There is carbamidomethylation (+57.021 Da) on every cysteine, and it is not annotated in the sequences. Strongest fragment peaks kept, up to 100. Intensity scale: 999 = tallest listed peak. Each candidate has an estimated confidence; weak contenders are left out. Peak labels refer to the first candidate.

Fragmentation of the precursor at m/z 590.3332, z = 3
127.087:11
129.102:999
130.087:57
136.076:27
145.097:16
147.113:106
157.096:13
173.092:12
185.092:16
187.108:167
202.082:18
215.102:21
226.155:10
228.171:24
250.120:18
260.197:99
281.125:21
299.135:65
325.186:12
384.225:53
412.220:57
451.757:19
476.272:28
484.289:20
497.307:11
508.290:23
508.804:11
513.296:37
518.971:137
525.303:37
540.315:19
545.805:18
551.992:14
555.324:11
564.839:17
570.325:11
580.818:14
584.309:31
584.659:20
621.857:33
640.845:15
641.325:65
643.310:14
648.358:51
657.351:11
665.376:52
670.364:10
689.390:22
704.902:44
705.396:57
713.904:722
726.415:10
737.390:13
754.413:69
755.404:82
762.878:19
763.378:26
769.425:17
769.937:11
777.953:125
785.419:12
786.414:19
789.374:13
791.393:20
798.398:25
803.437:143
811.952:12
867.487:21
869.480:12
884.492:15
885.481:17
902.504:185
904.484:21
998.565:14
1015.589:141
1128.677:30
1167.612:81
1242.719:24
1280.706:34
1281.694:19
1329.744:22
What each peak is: y1-H2O = 129.102 | y1-NH3 = 130.087 | y1 = 147.113 | PS-CO internal = 157.096 | PS internal = 185.092 | a2 = 187.108 | SN internal = 202.082 | b2 = 215.102 | KP internal = 226.155 | VK internal = 228.171 | y2 = 260.197 | PSN-H2O internal = 281.125 | PSN internal = 299.135 | b3-H2O = 325.186 | PSNI internal = 412.220 | y8 2+ = 451.757 | y13 3+ = 476.272 | y9 2+ = 508.290 | y14 3+ = 518.971 | PSNIL internal = 525.303 | y15 3+ = 551.992 | y10 2+ = 564.839 | p-NH3 3+ = 584.659 | y11 2+ = 621.857 | b6 = 641.325 | y12 2+ = 665.376 | y6 = 689.390 | y13-H2O 2+ = 704.902 | y13-NH3 2+ = 705.396 | y13 2+ = 713.904 | a7 = 726.415 | b7-NH3 = 737.390 | b7 = 754.413 | b14 2+ = 755.404 | y14 2+ = 777.953 | y7-H2O = 785.419 | y7-NH3 = 786.414 | y7 = 803.437 | b15 2+ = 811.952 | b8 = 867.487 | y8-H2O = 884.492 | y8-NH3 = 885.481 | y8 = 902.504 | y9-NH3 = 998.565 | y9 = 1015.589 | y10 = 1128.677 | y11 = 1242.719 | y12 = 1329.744
Leading candidate: DVKPSNILVNSRGEIK
Posterior probability: 0.99
Competing matches: -
Calculated mass: 1767.9843 Da | Mass error: -3.7 ppm | Share of listed intensity explained: 85% | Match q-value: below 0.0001 | Neutral mass: 1767.978 Da

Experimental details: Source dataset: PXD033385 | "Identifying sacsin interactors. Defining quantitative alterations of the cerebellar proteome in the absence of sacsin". The study covers Homo sapiens and Mus musculus. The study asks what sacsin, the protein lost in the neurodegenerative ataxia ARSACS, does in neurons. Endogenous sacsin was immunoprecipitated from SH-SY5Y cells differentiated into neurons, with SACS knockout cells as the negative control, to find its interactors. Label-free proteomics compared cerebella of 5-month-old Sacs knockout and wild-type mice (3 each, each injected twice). Digestion enzyme: trypsin. Fragmentation type: HCD.